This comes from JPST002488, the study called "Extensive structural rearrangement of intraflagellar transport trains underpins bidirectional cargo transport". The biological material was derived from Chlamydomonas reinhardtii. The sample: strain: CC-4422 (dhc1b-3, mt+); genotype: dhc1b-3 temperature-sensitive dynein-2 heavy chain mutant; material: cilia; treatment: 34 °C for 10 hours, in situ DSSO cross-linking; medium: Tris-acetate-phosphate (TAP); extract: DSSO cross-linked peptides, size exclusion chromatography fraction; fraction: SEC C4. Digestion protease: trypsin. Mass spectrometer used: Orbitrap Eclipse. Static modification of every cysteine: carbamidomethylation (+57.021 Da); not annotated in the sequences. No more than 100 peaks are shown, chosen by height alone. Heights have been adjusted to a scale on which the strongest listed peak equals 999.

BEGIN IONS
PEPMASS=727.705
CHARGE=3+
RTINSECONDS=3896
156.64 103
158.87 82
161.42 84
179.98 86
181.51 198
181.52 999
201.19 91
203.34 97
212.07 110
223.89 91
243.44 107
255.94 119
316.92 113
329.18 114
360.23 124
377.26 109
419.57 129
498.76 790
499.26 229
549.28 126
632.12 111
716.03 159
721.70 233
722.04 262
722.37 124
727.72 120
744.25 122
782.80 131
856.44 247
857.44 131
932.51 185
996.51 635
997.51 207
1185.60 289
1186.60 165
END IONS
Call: LKLEQEDIDTPTIM[+15.9949]DYIK
Confidence in the match: 60%
Measured neutral mass: 2180.093 Da
Assignments: 498.76 y(8)++ | 499.26 y(8)++ 13C | 549.28 y(9)++ | 721.70 precursor-H2O+++ | 722.04 precursor-H2O+++ 13C | 722.37 precursor-H2O+++ 13C2 | 856.44 b(7) | 857.44 b(7) 13C | 932.51 y(8)-CH4SO | 996.51 y(8) | 997.51 y(8) 13C | 1185.60 b(10) | 1186.60 b(10) 13C